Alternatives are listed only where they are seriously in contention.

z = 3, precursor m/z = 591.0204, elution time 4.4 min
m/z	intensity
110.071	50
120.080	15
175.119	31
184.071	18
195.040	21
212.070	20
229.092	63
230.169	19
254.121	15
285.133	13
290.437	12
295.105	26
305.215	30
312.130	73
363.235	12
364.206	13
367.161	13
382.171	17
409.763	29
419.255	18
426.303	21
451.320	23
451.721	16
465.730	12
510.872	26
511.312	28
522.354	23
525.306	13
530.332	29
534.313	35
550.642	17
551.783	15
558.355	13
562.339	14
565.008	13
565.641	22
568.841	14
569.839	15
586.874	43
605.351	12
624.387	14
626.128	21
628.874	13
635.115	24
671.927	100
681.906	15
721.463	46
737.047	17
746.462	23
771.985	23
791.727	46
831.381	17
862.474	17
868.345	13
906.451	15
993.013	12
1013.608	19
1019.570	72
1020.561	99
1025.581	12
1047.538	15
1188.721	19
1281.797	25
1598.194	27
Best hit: NNTVGLIQLNRPK[TMTpro] (high, 99%)
Modified residues: a TMTpro tag on K13 | Elemental formula: C71[13C]7H136N22[15N]2O22 | Monoisotopic mass: 1770.0437 Da | Mass error: -2.4 ppm | Share of listed intensity explained: 30% | Backbone bonds with an ion: 7 of 12 | Protein match: Enoyl-CoA hydratase, mitochondrial (ECHS1, P30084) | Location: 44-56 | Taxon: Homo sapiens | Observed mass: 1770.039 Da | Stretches of unproven order: G5-L6, Q8-L9, N10-P12
Annotation: b2-17 = 212.070, b2 = 229.092, cleaved tag = 305.215, b3-18 = 312.130, y4^2+ = 409.763, y1 = 451.320, y6^2+ = 530.332, y7^2+ = 586.874, y9^2+ = 671.927, y10^2+ = 721.463, y11^2+ = 771.985

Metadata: Sample species: Homo sapiens. The digesting enzyme was trypsin. Note that the data were acquired on Orbitrap Astral with HCD fragmentation.